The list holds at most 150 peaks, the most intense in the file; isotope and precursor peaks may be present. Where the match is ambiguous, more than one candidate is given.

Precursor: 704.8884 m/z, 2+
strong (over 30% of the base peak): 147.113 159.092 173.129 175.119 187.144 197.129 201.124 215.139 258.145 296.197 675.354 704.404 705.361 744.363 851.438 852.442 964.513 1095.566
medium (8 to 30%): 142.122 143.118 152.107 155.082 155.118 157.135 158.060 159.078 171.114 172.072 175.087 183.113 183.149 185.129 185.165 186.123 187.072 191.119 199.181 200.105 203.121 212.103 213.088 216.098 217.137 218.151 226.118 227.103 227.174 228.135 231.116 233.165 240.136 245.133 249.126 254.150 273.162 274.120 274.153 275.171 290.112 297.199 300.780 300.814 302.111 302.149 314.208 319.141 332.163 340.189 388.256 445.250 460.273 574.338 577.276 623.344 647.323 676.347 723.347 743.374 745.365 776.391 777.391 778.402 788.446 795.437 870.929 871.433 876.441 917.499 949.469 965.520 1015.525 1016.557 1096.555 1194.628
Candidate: LTVMLGGYWLQK
Chance of being right: 99%
Competing matches: none close
Elemental formula: C67H105N15O16S
Error: +2.7 ppm
Intensity explained: 32%
Backbone bonds with an ion: 8 of 11
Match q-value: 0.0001
Protein: Amine oxidase (Ppox, D3ZVN7)
Residues: 376-387
Observed mass: 1407.762 Da
Order not shown by the fragments: L1-T2, G6-Y8
Marked peaks: 147.113 y1 | 275.171 y2 | 388.256 y3 | 574.338 y4 | 851.438 y7 | 1095.566 y9 | 1194.628 y10 | 215.139 b2 | 314.208 b3 | 445.250 b4 | 258.145 y2-17 | 777.391 y6-17 | 197.129 b2-18 | 296.197 b3-18 | 187.144 a2 | 228.135 internal LGG | 332.163 internal TVM | 159.092 Imm-W | 297.199 b3-18 iso1 | 852.442 y7 iso1

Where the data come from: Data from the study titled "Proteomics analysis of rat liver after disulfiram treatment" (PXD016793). Source organism: Rattus norvegicus. Experimental condition: strain: Sprague-Dawley; material: liver; treatment: disulfiram; dose: 100 mg/kg body weight; medium: standard diet; time: 12 weeks. Proteins were cut into peptides with trypsin. Instrument = Q Exactive; fragmentation = HCD.